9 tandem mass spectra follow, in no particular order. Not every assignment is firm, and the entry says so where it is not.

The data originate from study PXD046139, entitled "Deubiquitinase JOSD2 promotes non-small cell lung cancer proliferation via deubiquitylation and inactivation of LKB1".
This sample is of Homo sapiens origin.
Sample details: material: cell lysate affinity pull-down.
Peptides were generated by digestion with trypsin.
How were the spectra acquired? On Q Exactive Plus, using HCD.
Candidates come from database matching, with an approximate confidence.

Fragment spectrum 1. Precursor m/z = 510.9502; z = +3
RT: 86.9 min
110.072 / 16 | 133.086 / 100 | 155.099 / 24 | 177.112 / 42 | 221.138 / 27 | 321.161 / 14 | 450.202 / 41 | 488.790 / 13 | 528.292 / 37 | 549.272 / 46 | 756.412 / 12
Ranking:
1. (+26)-FFEVILIDPFHK: 0.40
Observed mass: 1529.829 Da
Annotated peaks: 110.072 (Imm-H), 321.161 (b2), 450.202 (b3), 528.292 (y4), 549.272 (b4), 756.412 (y6)

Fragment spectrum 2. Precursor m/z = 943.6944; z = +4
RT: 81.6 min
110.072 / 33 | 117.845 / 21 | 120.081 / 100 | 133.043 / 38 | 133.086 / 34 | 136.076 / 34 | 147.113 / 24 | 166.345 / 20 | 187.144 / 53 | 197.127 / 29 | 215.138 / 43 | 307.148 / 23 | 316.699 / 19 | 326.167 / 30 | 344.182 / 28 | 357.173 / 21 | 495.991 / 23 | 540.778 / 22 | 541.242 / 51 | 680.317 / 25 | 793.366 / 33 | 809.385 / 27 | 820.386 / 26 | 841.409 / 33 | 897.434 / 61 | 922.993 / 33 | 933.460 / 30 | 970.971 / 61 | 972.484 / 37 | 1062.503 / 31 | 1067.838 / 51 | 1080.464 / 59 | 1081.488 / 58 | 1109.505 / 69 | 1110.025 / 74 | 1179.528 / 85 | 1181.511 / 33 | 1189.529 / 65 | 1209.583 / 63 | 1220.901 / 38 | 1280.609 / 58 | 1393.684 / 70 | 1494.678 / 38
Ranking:
1. ITELNPHLMC(cam)ALC(cam)GGYFIDATTIVEC(cam)LHSFC(cam)K selected as M+1: 0.90
Mods: carbamidomethylation on C10, carbamidomethylation on C13, carbamidomethylation on C26 and carbamidomethylation on C31 | Explained intensity: 65% | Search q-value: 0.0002 | Protein's organism: Homo sapiens | Observed mass: 3770.748 Da (M+1 peak) | Order not fixed by the main ion series: I1-T2, L4-C10, G14-Y16, I18-A20, T22-I23, E25-H28, S29-F30
Annotated peaks: 110.072 (Imm-H), 120.081 (Imm-F), 133.043 (Imm-C(cam)), 136.076 (Imm-Y), 147.113 (y1), 187.144 (a2), 197.127 (b2-H2O), 215.138 (b2), 307.148 (y2), 326.167 (b3-H2O), 344.182 (b3), 357.173 (internal ELN), 541.242 (y4), 793.366 (y20+++), 897.434 (y15++), 970.971 (y16++), 1080.464 (y8), 1109.505 (y19++), 1179.528 (y9), 1189.529 (b21++), 1209.583 (b10), 1280.609 (b11), 1393.684 (b12), 1494.678 (y12)

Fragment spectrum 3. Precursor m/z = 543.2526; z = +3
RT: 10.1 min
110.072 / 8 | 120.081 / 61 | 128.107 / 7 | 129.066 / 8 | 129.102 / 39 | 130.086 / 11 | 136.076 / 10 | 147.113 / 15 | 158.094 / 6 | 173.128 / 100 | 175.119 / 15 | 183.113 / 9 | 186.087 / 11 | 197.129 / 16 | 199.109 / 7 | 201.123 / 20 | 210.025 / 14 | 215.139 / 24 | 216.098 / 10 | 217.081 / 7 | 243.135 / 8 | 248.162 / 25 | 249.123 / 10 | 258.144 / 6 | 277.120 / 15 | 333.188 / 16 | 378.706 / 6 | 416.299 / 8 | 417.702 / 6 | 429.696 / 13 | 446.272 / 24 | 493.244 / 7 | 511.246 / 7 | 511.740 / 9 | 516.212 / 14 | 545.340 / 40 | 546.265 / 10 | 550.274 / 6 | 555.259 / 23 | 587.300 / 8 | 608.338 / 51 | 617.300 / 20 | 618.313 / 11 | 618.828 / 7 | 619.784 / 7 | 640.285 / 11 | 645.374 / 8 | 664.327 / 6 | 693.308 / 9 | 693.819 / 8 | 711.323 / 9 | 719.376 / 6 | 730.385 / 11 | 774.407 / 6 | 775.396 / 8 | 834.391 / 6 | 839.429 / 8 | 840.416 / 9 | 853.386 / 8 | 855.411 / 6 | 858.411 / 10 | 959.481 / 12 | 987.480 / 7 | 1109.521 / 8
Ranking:
1. ELFESSTN(deam)NNKDTK: 0.80
2. ELFESSTNN(deam)NKDTK: 0.10
3. ELFESSTNNN(deam)KDTK: 0.10
The fragments leave the site open.
Protein's organism: Homo sapiens | Observed mass: 1626.736 Da
Annotated peaks for the first candidate: 120.081 (Imm-F), 129.102 (y1-H2O), 130.086 (y1-NH3), 147.113 (y1), 215.139 (a2), 243.135 (b2), 248.162 (y2), 417.702 (y7++), 511.740 (y9++), 555.259 (y10++), 619.784 (y11++), 693.308 (b6), 719.376 (y6), 834.391 (y7), 1109.521 (y10)

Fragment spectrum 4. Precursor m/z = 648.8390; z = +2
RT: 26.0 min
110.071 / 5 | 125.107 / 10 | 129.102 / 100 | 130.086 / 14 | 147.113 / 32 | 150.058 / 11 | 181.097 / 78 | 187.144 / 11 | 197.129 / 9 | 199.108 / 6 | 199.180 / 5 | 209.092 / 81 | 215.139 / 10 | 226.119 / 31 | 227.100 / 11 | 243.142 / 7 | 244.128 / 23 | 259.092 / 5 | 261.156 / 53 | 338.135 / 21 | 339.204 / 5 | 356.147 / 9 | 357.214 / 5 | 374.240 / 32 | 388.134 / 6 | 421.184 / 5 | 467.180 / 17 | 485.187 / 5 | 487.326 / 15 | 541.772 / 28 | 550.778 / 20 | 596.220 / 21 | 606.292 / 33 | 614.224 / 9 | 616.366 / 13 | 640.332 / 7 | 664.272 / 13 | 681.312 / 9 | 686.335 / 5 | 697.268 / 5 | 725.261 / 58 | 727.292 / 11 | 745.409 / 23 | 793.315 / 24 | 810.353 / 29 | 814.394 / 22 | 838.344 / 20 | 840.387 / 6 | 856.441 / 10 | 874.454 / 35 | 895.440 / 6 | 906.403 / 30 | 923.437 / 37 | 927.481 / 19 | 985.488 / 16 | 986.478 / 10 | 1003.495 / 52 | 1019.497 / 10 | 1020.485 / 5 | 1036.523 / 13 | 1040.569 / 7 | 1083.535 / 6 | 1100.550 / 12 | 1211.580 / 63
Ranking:
1. LT(-h2o)PEEEEILNK: 0.85
Mods: dehydration on T2 | Explained intensity: 49% | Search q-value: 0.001 | Protein's organism: Homo sapiens | Observed mass: 1295.663 Da | Order not fixed by the main ion series: L1-T2
Annotated peaks: 129.102 (y1-H2O), 130.086 (y1-NH3), 147.113 (y1), 197.129 (b2), 244.128 (y2-NH3), 261.156 (y2), 338.135 (internal PEE-H2O), 356.147 (internal PEE), 357.214 (y3-NH3), 374.240 (y3), 388.134 (internal EEE), 485.187 (internal PEEE), 487.326 (y4), 541.772 (y9-H2O++), 550.778 (y9++), 616.366 (y5), 640.332 (prec-NH3++), 681.312 (b6), 745.409 (y6), 810.353 (b7), 856.441 (y7-H2O), 874.454 (y7), 895.440 (a8), 923.437 (b8), 985.488 (y8-H2O), 986.478 (y8-NH3), 1003.495 (y8), 1036.523 (b9), 1100.550 (y9)

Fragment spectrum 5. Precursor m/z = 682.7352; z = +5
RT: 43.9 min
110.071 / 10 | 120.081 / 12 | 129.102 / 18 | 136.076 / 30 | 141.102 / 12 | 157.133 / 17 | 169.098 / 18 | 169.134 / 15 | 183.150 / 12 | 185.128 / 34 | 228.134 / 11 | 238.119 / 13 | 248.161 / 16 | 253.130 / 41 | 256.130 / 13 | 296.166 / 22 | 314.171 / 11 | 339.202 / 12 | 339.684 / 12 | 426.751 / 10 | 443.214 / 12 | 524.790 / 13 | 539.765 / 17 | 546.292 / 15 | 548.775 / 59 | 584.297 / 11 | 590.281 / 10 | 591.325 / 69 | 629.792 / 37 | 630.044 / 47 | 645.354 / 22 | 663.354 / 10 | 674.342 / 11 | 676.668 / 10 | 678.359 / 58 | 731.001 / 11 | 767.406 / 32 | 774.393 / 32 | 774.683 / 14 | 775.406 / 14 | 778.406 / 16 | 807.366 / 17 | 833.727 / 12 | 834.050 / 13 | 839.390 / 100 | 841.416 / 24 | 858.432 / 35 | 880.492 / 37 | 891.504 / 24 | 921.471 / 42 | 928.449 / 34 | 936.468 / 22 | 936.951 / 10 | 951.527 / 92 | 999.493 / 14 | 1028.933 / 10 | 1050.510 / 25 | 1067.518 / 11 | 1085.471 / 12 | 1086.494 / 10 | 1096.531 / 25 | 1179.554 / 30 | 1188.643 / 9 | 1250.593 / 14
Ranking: none found
Observed mass: 3408.640 Da

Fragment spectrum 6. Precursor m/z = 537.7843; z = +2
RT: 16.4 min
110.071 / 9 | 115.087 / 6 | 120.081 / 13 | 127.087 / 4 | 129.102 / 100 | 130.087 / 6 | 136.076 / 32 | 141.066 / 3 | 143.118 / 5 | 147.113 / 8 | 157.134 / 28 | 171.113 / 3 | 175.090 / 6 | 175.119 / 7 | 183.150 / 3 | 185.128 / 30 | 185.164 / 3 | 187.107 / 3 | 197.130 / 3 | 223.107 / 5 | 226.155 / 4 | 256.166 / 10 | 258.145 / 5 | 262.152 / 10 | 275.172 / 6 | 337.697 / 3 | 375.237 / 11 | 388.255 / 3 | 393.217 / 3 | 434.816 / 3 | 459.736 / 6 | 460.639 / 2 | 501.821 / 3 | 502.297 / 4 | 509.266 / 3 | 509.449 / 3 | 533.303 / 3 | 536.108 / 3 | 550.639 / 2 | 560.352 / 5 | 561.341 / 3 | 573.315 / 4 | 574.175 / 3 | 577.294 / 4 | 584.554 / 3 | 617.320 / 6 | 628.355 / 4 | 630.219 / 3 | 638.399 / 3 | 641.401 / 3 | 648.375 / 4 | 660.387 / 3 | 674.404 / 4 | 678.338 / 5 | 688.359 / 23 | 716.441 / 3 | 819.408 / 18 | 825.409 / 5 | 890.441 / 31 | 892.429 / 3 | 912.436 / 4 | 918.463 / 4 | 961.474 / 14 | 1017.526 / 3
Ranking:
1. LAAMAN(deam)NLQK: 0.95
Mods: deamidation on N6 | Explained intensity: 55% | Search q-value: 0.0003 | Protein's organism: Homo sapiens | Observed mass: 1073.554 Da | Order not fixed by the main ion series: none
Annotated peaks: 129.102 (y1-H2O), 130.087 (y1-NH3), 147.113 (y1), 157.134 (a2), 185.128 (b2), 256.166 (b3), 258.145 (y2-NH3), 275.172 (y2), 388.255 (y3), 502.297 (y4), 617.320 (y5), 688.359 (y6), 819.408 (y7), 890.441 (y8), 961.474 (y9)

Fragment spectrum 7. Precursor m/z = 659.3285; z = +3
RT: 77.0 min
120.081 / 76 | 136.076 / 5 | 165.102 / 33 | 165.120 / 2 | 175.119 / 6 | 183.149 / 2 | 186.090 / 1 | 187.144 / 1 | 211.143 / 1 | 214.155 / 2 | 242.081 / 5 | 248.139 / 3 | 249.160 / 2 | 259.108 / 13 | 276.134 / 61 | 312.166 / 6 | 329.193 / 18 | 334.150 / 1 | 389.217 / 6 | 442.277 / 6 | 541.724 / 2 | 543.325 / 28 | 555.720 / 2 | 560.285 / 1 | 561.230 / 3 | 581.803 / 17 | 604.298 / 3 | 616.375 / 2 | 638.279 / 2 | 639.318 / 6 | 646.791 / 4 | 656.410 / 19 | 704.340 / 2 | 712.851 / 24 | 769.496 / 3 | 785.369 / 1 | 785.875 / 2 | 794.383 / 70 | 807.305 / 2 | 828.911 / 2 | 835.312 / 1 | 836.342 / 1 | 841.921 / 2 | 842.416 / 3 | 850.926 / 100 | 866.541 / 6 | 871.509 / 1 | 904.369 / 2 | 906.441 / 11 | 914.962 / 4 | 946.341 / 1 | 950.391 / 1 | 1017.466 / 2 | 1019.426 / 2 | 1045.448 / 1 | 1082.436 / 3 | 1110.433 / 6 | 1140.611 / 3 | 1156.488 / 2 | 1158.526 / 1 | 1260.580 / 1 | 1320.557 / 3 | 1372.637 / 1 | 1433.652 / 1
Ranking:
1. FQIYFDNC(cam)PLLTIPGR with a sodium ion in place of a proton (+21.982 Da) (unlocalised): 0.90
Protein's organism: Homo sapiens | Observed mass: 1974.964 Da
Annotated peaks: 120.081 (Imm-F), 136.076 (Imm-Y), 165.102 (y3++), 175.119 (y1), 183.149 (internal PL-CO), 211.143 (internal PL), 248.139 (a2), 259.108 (b2-NH3), 276.134 (b2), 312.166 (y3-NH3), 329.193 (y3), 389.217 (b3), 442.277 (y4), 543.325 (y5), 561.230 (internal IYFD(na)), 639.318 (y11++), 656.410 (y6), 704.340 (y12-NH3++), 712.851 (y12++), 769.496 (y7), 785.875 (y13-NH3++), 794.383 (y13++), 841.921 (y14-H2O++), 842.416 (y14-NH3++), 850.926 (y14++), 866.541 (y8), 906.441 (y15-NH3++), 914.962 (y15++), 1082.436 (a8), 1110.433 (b8), 1140.611 (y10), 1320.557 (b10), 1433.652 (b11)

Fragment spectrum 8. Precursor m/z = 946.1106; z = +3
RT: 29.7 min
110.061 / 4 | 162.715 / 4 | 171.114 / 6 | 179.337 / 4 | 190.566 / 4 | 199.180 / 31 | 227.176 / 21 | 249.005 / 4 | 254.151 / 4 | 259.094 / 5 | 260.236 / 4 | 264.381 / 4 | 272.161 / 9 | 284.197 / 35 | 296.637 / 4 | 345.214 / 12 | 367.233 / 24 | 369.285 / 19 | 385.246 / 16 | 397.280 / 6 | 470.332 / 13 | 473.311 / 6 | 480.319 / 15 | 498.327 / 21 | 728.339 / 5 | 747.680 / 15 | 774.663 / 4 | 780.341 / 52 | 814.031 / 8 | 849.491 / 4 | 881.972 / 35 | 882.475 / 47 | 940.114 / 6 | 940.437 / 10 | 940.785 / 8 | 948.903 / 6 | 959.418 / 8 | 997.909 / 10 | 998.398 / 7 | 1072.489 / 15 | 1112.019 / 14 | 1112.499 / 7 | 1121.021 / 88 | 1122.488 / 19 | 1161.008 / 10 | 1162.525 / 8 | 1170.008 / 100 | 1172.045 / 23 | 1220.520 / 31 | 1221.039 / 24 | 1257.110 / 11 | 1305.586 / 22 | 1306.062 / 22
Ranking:
1. LLGLTPPEGGAGDRSEEEASS(ph)TEKPTK: 0.35
2. LLGLTPPEGGAGDRSEEEAS(ph)STEKPTK: 0.30
3. LLGLTPPEGGAGDRS(ph)EEEASSTEKPTK: 0.10
4. LLGLTPPEGGAGDRSEEEASST(ph)EKPTK: 0.05
The fragments leave the site open.
Protein's organism: Homo sapiens | Observed mass: 2835.310 Da
Annotated peaks for the first candidate: 171.114 (internal LG), 199.180 (a2), 227.176 (b2), 254.151 (internal GLT-H2O), 259.094 (internal EE), 272.161 (internal GLT), 284.197 (b3), 345.214 (y3), 369.285 (a4), 385.246 (internal LGLT), 397.280 (b4), 470.332 (a5), 473.311 (y4), 480.319 (b5-H2O), 498.327 (b5), 940.114 (prec-H2O+++), 1072.489 (y21-H3PO4++), 1121.021 (y22-H3PO4++), 1161.008 (y22-H2O++), 1170.008 (y22++), 1220.520 (y23++), 1305.586 (y25++)

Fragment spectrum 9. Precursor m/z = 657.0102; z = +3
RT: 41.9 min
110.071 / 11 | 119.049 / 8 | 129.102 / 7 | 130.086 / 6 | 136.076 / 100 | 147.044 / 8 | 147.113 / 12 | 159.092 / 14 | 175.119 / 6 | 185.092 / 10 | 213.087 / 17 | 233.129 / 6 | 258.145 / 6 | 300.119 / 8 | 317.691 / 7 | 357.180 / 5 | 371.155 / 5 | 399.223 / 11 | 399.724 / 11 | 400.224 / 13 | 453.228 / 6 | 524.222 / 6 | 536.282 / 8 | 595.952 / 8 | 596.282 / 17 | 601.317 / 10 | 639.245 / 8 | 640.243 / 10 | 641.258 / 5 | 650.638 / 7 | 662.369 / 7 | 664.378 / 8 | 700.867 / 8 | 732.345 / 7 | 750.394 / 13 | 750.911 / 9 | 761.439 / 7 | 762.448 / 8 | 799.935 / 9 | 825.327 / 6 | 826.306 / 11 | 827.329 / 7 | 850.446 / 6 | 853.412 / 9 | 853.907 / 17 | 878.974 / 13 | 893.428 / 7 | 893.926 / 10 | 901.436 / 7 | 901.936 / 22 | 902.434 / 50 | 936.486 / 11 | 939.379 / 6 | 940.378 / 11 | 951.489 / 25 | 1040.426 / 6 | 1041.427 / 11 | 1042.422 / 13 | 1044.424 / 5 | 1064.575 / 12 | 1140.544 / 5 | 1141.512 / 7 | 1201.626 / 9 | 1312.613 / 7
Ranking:
1. PDSAVVAQHLTNTVFVDR: 0.99
Mods: none | Explained intensity: 26% | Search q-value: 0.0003 | Protein's organism: Homo sapiens | Observed mass: 1968.009 Da | Termini: one end was not made by the enzyme | Order not fixed by the main ion series: A7-Q8, N12-V14, F15-D17
Annotated peaks: 110.071 (Imm-H), 175.119 (y1), 185.092 (a2), 213.087 (b2), 258.145 (internal SAV), 300.119 (b3), 371.155 (b4), 453.228 (b9++), 536.282 (y4), 601.317 (y10++), 700.867 (y12++), 750.394 (y13++), 799.935 (y14++), 850.446 (y7), 878.974 (y16++), 936.486 (y17++), 951.489 (y8), 1064.575 (y9), 1201.626 (y10)